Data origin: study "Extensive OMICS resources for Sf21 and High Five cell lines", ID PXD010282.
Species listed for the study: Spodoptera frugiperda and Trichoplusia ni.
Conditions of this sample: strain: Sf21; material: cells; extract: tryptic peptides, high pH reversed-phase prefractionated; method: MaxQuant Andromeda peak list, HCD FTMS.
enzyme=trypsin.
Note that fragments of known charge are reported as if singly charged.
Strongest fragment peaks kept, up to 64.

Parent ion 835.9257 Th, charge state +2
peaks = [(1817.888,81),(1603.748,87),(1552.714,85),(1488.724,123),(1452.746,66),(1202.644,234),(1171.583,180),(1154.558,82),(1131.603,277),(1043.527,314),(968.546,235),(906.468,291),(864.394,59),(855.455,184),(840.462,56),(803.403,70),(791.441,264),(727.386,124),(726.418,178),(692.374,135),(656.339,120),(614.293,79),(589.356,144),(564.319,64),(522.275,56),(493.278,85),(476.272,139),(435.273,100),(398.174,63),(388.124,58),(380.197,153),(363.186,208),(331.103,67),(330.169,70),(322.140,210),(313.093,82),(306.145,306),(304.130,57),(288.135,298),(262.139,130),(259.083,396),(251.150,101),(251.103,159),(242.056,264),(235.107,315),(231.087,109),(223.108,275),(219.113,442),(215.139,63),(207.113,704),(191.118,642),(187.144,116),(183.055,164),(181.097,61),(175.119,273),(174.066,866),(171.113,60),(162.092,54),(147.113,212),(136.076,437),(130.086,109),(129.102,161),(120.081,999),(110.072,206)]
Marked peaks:
147.113	y1 +K
262.139	y2 +D
363.186	y3 +T
476.272	y4 +L
589.356	y5 +L
726.418	y6 +H
855.455	y7 +E
968.546	y8 +L
1131.603	y9 +Y
1202.644	y10 +A
1452.746	y12 +SY
219.113	b2 +AF
306.145	b3 +S
129.102	y1-H2O
130.086	y1-NH3
288.135	b3-H2O
191.118	a2
187.144	internal-LT-CO
207.113	internal-FS-CO
215.139	internal-LT
223.108	internal-SY-CO
235.107	internal-FS
251.103	internal-SY
251.150	internal-HL
304.130	internal-SYA-H2O
322.140	internal-SYA
330.169	internal-LTD
398.174	internal-FSY
493.278	internal-LEHL
110.072	imm H
120.081	imm F
136.076	imm Y
Assignment: AFSYAYLEHLLTDK, almost certain
Formula: C79H115N17O23 | Calculated mass: 1669.8352 Da | Mass error: +1.0 ppm | Matched intensity: 61% | Cleavages seen: 12 of 13 | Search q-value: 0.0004 | Precursor neutral mass: 1669.837 Da